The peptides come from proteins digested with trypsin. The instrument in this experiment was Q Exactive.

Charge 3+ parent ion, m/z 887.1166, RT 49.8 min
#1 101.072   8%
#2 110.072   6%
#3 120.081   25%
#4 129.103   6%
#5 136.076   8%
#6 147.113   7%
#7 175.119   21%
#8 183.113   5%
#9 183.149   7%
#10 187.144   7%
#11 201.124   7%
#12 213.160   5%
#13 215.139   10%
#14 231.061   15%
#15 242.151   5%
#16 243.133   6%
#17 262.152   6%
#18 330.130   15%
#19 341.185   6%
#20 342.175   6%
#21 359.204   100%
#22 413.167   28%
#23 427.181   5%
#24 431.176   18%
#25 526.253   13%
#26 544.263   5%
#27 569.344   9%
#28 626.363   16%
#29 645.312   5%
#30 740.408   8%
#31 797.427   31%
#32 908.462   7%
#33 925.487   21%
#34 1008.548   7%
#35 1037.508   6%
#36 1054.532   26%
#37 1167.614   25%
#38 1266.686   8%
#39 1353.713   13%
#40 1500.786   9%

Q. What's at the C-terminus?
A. It is arginine (R).

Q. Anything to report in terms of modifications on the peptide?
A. No modification to report.

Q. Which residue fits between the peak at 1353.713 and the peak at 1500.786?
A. The interval measures 147.073 and matches phenylalanine (F), residue mass 147.068.

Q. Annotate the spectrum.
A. 175.119 [y1], 262.152 [y2], 359.204 [y3], 569.344 [y5], 626.363 [y6], 740.408 [y7], 797.427 [y8], 925.487 [y9], 1054.532 [y10], 1167.614 [y11], 1266.686 [y12], 1353.713 [y13], 1500.786 [y14], 231.061 [b2], 330.130 [b3], 431.176 [b4], 544.263 [b5], 645.312 [b6], 342.175 [y3-NH3], 908.462 [y9-NH3], 1037.508 [y10-NH3], 413.167 [b4-H2O], 526.253 [b5-H2O], 183.113 [internal VT-H2O], 187.144 [internal TL-CO], 201.124 [internal VT], 213.160 [internal VL], 215.139 [internal TL], 242.151 [internal LQ], 243.133 [internal LE], 101.072 [immonium Q], 120.081 [immonium F]

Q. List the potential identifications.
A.
1) DDVTLTESGLQFSVLEQGNGPIPSR 0.99

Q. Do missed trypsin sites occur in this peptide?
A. It has none.

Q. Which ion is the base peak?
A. m/z 359.204 is identified as y3, representing the last 3 residues (PSR), charge 1+.